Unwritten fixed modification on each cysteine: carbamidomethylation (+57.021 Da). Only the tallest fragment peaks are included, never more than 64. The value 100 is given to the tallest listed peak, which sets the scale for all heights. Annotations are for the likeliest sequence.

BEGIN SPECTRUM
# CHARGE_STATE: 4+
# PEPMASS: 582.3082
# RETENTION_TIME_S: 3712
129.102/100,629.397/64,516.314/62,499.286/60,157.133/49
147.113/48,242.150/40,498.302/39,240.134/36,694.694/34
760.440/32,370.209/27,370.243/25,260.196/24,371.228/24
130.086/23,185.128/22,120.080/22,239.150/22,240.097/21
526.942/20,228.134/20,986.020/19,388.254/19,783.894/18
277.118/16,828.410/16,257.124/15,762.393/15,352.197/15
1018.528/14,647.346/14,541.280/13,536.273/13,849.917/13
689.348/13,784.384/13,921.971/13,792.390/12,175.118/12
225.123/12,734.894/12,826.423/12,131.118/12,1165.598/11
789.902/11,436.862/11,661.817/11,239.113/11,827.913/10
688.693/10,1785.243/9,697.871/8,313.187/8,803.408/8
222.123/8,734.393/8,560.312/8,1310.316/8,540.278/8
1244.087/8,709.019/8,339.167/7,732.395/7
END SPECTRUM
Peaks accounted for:
147.113 → y1 +K
260.196 → y2 +I
388.254 → y3 +Q
516.314 → y4 +Q
629.397 → y5 +I
760.440 → y6 +M
1018.528 → y8 +EE
1165.598 → y9 +F
921.971 → y14++
986.020 → y15++ +K
228.134 → b2 +(+43.01)-AL
647.346 → b5 +QKY
783.894 → b12++
129.102 → y1-H2O
130.086 → y1-NH3
370.243 → y3-H2O
371.228 → y3-NH3
498.302 → y4-H2O
499.286 → y4-NH3
339.167 → b3-NH3
370.209 → internal-IQQ
120.080 → imm F
Rank 1: (+43.01)-ALQKYEKEKFEEMIQQIK (near certain)
Matched intensity: 53%
Neutral mass: 2325.204 Da

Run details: The sample is from Homo sapiens. Sample details: clinical group: histologically normal; time: fetal; material: ovary; extract: basic reversed-phase peptide fractionation; method: basic reversed-phase fractionation, LTQ Orbitrap Elite; fraction: 22. Peptides were generated by digestion with trypsin. Fragmentation used: HCD.